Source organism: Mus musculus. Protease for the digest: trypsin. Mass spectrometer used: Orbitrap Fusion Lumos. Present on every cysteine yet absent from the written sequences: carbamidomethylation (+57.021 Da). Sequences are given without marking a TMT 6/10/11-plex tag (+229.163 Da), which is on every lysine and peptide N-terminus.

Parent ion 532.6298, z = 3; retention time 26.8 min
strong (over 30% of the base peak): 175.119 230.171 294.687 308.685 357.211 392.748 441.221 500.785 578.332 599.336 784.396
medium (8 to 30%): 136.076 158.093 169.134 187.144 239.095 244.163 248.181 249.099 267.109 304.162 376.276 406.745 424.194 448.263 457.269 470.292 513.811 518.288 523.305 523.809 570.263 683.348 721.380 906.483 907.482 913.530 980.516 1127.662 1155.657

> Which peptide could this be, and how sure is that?
RTEPVTLEHER
Probability: 98%

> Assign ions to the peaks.
m/z 158.093: y1-NH3
m/z 175.119: y1
m/z 230.171: cleaved tag
m/z 244.163: b2++
m/z 249.099: int(EH-H2O)
m/z 267.109: int(EH)
m/z 304.162: y2
m/z 308.685: b3++
m/z 357.211: b4++
m/z 406.745: b5++
m/z 424.194: y3-NH3
m/z 441.221: y3
m/z 448.263: b6-H2O++
m/z 457.269: b6++
m/z 470.292: b2-NH3
m/z 513.811: b7++
m/z 570.263: y4
m/z 578.332: b8++
m/z 599.336: b3-NH3
m/z 683.348: y5
m/z 784.396: y6
m/z 913.530: b6
m/z 980.516: y8
m/z 1127.662: a8
m/z 1155.657: b8

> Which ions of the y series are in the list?
y1, y2, y3, y4, y5, y6 and y8.

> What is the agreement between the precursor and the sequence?
From the calculated m/z, 532.6283, an error of +2.9 ppm follows.

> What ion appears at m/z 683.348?
m/z 683.348 is due to y5, that is, the last 5 residues (LEHER), charge 1+.

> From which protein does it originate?
Lysophosphatidylserine lipase ABHD12 (Abhd12, Q99LR1), residues 4 to 14.